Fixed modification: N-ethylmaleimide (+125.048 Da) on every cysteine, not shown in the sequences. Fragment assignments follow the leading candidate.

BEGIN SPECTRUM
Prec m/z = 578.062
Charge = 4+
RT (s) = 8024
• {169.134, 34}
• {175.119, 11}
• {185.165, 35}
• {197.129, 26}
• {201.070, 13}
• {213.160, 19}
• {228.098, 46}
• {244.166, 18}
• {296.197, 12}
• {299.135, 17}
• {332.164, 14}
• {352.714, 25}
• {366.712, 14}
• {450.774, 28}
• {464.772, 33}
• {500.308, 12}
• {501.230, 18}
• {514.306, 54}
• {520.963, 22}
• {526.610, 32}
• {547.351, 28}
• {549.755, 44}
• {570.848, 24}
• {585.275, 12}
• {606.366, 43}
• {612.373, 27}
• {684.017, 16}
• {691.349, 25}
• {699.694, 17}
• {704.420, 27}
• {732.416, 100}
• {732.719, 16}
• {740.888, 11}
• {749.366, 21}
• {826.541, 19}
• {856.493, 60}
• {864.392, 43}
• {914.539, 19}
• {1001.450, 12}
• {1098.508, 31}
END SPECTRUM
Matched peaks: {"internal PV-CO": 169.134, "a2": 185.165, "internal PV": 197.129, "b2": 213.160, "internal PVV": 296.197, "b6++": 366.712, "b8++": 464.772, "y7++": 501.230, "b9++": 514.306, "b14+++": 520.963, "y13+++": 526.610, "y8++": 549.755, "b10++": 570.848, "y9++": 585.275, "b11++": 606.366, "b17+++": 684.017, "y11++": 691.349, "y17+++": 699.694, "a6": 704.420, "b6": 732.416, "y18+++": 732.719, "y12++": 740.888, "y5": 749.366, "y6": 864.392, "y7": 1001.450, "y8": 1098.508}
Peptide call: LVERPHPVVLAPHDFCNIK, very strong, 99%
Calculated mass: 2308.2150 Da | Intensity explained: 69% | Backbone bonds with an ion: 12 of 18 | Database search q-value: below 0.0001 | Source protein: Coatomer subunit beta (betaCOP, P45437) | Location: 781-799 | Taxon: Drosophila melanogaster | Observed mass: 2308.219 Da | Order taken from the database: E3-H6, F15-N17, I18-K19

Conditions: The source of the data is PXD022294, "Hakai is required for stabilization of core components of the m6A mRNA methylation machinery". Sampled organism(s): Drosophila melanogaster. Experimental condition: strain: S2R+; material: cells; genotype: control knockdown (lacZ dsRNA). The protease used was trypsin. Note that the data were acquired on Q Exactive Plus with HCD fragmentation.